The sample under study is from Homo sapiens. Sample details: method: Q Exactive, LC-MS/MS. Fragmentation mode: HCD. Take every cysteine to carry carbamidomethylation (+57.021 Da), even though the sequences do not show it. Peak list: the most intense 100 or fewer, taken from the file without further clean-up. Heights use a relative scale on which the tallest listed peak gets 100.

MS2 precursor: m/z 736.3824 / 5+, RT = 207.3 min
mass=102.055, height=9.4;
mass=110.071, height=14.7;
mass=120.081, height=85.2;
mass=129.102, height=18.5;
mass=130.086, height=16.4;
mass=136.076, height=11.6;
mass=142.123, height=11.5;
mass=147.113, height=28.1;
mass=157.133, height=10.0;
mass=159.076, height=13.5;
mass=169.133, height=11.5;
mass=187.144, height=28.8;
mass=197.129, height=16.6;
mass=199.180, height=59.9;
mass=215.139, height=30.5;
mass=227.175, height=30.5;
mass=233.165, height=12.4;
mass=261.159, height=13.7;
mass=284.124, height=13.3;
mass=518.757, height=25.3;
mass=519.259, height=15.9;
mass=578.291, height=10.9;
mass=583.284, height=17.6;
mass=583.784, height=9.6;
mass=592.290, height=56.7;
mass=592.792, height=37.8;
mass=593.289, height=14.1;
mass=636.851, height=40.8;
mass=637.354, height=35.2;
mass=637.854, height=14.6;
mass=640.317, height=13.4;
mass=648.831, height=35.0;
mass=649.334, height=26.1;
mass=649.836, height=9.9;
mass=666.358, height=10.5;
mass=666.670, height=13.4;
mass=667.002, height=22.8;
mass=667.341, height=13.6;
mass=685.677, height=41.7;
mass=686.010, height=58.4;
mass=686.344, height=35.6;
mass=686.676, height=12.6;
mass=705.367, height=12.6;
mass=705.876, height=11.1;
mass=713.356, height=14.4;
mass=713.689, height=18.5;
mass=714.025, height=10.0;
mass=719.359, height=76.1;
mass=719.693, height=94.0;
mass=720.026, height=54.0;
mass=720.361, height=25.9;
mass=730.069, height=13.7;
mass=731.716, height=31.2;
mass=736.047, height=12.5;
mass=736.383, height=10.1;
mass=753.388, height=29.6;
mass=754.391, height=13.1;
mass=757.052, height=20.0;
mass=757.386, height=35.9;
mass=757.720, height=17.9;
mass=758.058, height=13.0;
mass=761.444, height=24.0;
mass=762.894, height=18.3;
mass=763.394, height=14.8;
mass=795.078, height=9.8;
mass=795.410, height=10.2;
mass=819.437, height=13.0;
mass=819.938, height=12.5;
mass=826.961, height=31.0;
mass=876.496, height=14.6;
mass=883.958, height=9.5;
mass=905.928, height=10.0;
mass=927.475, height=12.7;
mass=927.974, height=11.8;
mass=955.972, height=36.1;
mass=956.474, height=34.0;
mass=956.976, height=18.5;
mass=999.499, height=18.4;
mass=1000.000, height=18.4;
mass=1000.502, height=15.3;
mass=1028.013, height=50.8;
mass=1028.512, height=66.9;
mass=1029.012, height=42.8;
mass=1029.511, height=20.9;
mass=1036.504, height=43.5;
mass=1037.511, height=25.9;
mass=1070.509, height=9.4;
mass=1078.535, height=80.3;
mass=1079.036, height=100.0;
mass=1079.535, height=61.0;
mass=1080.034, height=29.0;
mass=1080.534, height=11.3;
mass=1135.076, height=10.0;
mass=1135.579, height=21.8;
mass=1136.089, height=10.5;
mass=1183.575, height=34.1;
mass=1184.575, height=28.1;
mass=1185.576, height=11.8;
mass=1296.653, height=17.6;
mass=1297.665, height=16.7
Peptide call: LTVSHQSPGEFLLITGSGSELHDLRWIEEEAVK (secure, 99%)
Elemental formula: C164H257N43O53
Precursor mass error: +0.5 ppm
Intensity explained: 85%
Cleavages seen: 16 of 32
Protein's organism: Homo sapiens
Precursor neutral mass: 3676.876 Da
Residues the ladder does not order: L1-T2, V3-Q6, P8-E10, S17-G18, H22-D23, L24-V32
Peak identities: E immonium (102.055), H immonium (110.071), F immonium (120.081), y1-H2O (129.102), y1-NH3 (130.086), y1 (147.113), TG internal (159.076), a2 (187.144), b2-H2O (197.129), LL-CO internal (199.180), b2 (215.139), LL internal (227.175), FL-CO internal (233.165), FL internal (261.159), PGE internal (284.124), b10++ (518.757), b10++ 13C (519.259), b11-H2O++ (583.284), b11-H2O++ 13C (583.784), b11++ (592.290), b11++ 13C (592.792), b11++ 13C2 (593.289), y10++ (636.851), y10++ 13C (637.354), y10++ 13C2 (637.854), b12-NH3++ (640.317), b12++ (648.831), b12++ 13C (649.334), b12++ 13C2 (649.836), b6 (666.358), y17+++ (666.670), y17+++ 13C (667.002), y17+++ 13C2 (667.341), y18+++ (685.677), y18+++ 13C (686.010), y18+++ 13C2 (686.344), y18+++ 13C3 (686.676), b13++ (705.367), y19+++ (719.359), y19+++ 13C (719.693), y19+++ 13C2 (720.026), y19+++ 13C3 (720.361), p^5 (736.383), b7 (753.388), b7 13C (754.391), y20+++ (757.052), y20+++ 13C (757.386), y20+++ 13C2 (757.720), y20+++ 13C3 (758.058), y12++ (762.894), y12++ 13C (763.394), y13++ (819.437), y13++ 13C (819.938), y14++ (883.958), y15++ (927.475), y15++ 13C (927.974), y17++ (999.499), y17++ 13C (1000.000), y17++ 13C2 (1000.502), y18++ (1028.013), y18++ 13C (1028.512), y18++ 13C2 (1029.012), y18++ 13C3 (1029.511), b10 (1036.504), b10 13C (1037.511), y19++ (1078.535), y19++ 13C (1079.036), y19++ 13C2 (1079.535), y19++ 13C3 (1080.034), y20++ (1135.076), y20++ 13C (1135.579), y20++ 13C2 (1136.089), b11 (1183.575), b11 13C (1184.575), b11 13C2 (1185.576), b12 (1296.653), b12 13C (1297.665)